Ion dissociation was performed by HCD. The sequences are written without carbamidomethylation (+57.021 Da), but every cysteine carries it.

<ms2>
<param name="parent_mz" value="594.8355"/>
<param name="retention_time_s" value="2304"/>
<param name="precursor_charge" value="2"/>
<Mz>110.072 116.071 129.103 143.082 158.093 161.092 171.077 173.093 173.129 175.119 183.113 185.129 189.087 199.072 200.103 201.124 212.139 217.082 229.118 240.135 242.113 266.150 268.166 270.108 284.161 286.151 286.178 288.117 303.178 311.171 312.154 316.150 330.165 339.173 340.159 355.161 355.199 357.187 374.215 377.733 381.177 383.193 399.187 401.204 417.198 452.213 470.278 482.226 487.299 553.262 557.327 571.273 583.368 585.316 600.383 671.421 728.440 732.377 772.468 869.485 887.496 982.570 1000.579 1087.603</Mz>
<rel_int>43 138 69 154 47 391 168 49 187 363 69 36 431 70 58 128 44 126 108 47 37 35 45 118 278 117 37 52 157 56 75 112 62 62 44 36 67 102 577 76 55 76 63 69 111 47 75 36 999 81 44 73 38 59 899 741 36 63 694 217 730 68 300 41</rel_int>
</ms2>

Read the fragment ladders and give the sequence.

The precursor is at m/z 594.8355, its charge is 2+, and its neutral mass is 1187.656 Da.

Stepping through the y ions from the C-terminus, beginning from water plus a proton (19.018):
y1 175.119: +156.101 = R
y2 303.178: +128.059 = Q
y3 374.215: +71.037 = A
y4 487.299: +113.084 = L/I
y5 600.383: +113.084 = L/I
y6 671.421: +71.038 = A
y7 772.468: +101.047 = T
y8 887.496: +115.028 = D
y9 1000.579: +113.083 = L/I
y10 1087.603: +87.024 = S
Subtracting the last y ion from MH+: 101.06 = T

The b ions, taken from the N-terminus, build up from a proton (1.007):
b2 189.087: +188.080 = a mass that would fit G + M, or S + T
b4 417.198: +228.111 = a mass that would fit D + L/I, or E + V, or M + P

Answer: the peptide is TSLDTAILAQR, with calculated mass 1187.651 Da. These steps cannot tell L from I.

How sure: confident, 99%
Annotation: 158.093 -> y1-NH3, 161.092 -> a2, 171.077 -> b2-H2O, 173.093 -> TA internal, 173.129 -> SL-CO internal, 175.119 -> y1, 183.113 -> SL-H2O internal, 185.129 -> AI internal, 189.087 -> b2, 199.072 -> DT-H2O internal, 200.103 -> AQ internal, 201.124 -> SL internal, 217.082 -> DT internal, 229.118 -> LD internal, 268.166 -> TAI-H2O internal, 270.108 -> DTA-H2O internal, 284.161 -> b3-H2O, 286.151 -> y2-NH3, 286.178 -> TAI internal, 288.117 -> DTA internal, 303.178 -> y2, 312.154 -> LDT-H2O internal, 316.150 -> SLD internal, 330.165 -> LDT internal, 357.187 -> y3-NH3, 374.215 -> y3, 377.733 -> y7-H2O++, 399.187 -> b4-H2O, 401.204 -> LDTA internal, 417.198 -> b4, 487.299 -> y4, 571.273 -> b6-H2O, 600.383 -> y5, 671.421 -> y6, 772.468 -> y7, 869.485 -> y8-H2O, 887.496 -> y8, 982.570 -> y9-H2O, 1000.579 -> y9, 1087.603 -> y10